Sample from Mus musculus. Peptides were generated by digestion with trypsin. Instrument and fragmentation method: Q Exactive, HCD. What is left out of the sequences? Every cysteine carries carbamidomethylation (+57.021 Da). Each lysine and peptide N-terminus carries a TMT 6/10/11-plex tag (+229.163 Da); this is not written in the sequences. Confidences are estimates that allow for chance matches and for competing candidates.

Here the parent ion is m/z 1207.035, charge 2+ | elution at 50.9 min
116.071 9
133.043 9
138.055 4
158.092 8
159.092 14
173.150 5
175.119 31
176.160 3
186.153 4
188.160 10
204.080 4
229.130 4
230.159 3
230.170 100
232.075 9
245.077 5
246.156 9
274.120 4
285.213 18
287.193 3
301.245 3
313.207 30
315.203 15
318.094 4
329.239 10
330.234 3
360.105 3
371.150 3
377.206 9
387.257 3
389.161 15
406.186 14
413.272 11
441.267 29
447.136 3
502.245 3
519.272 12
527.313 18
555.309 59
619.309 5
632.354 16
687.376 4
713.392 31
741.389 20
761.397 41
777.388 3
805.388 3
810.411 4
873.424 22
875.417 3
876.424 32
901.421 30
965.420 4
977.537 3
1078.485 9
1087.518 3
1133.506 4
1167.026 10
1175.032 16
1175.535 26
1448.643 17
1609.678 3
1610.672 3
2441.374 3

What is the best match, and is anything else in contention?
M[+15.9949]QNWCPSWSDDEIICAR
Confidence: 0.99
Next best: -

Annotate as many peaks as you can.
133.04: imm(C(cam))
158.09: y1-NH3
159.09: imm(W)
175.12: y1
229.13: y2-NH3
230.17: whole tag
246.16: y2
318.09: internal-SDD
360.11: internal-DDE
377.21: b1
389.16: y3-NH3
406.19: y3
441.27: b2-CH4SO
447.14: internal-SDDE
502.25: y4-NH3
519.27: y4
555.31: b3-CH4SO
619.31: b3
632.35: y5
741.39: b4-CH4SO
761.40: y6
777.39: a4
805.39: b4
876.42: y7
901.42: b5-CH4SO
965.42: b5
1078.49: y9
1175.03: prec-CH4SO^2
1175.54: prec-CH4SO^2 isotope
1448.64: y12

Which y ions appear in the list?
y1, y2, y3, y4, y5, y6, y7, y9 and y12.

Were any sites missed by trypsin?
None present.